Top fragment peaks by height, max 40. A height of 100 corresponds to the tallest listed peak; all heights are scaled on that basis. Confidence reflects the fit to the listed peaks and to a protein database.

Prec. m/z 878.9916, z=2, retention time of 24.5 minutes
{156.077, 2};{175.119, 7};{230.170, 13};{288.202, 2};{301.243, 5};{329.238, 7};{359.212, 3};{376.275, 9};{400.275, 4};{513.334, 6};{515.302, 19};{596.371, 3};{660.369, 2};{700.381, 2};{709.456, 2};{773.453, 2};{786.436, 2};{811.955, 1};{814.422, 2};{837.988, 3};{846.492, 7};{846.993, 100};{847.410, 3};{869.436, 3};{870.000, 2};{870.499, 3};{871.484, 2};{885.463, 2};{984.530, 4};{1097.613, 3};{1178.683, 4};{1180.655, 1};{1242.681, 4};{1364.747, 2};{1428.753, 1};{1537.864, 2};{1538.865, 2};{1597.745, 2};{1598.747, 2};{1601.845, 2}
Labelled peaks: y1 +K[+229.1629] = 376.275 | y2 +H = 513.334 | y3 +M[+15.9949] = 660.369 | y4 +L = 773.453 | y10 = 1242.681 | y12 +AD = 1428.753 | b1 +[+229.1629]-V = 329.238 | b2 +A = 400.275 | b3 +D = 515.302 | b6 +GGA = 700.381 | b7 +N = 814.422 | b8 +A = 885.463 | b9 +V = 984.530 | b10 +L = 1097.613 | y3-CH4SO = 596.371 | y4-CH4SO = 709.456 | y10-CH4SO = 1178.683 | y12-CH4SO = 1364.747 | b11-CH4SO = 1180.655 | a1 = 301.243 | precursor-CH4SO++ = 846.993 | intact tag = 230.170
Best candidate: [+229.1629]-VADGGANAVLM[+15.9949]HK[+229.1629]
Match probability: 99%
Chemical formula: C70[13C]8H131N19[15N]2O22S; Calculated monoisotopic mass: 1755.9707 Da; Mass error: -1.2 ppm; Intensity explained: 80%; Cleavages seen: 10 of 12; From protein: 2-amino-3,7-dideoxy-D-threo-hept-6-ulosonate synthase (DQK91_05055, A0A6P1ZNY8); Position in protein: 47-59; Stretches of unproven order: G4-A6

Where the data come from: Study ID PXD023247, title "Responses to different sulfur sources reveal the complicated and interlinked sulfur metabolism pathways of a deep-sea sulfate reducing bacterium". The sample under study is from Oceanidesulfovibrio marinus. The sample: run type: fraction series; strain: CS1; material: cells. The proteins were cleaved with trypsin. The fragmentation method was HCD, and the measurements were made on Q Exactive Plus.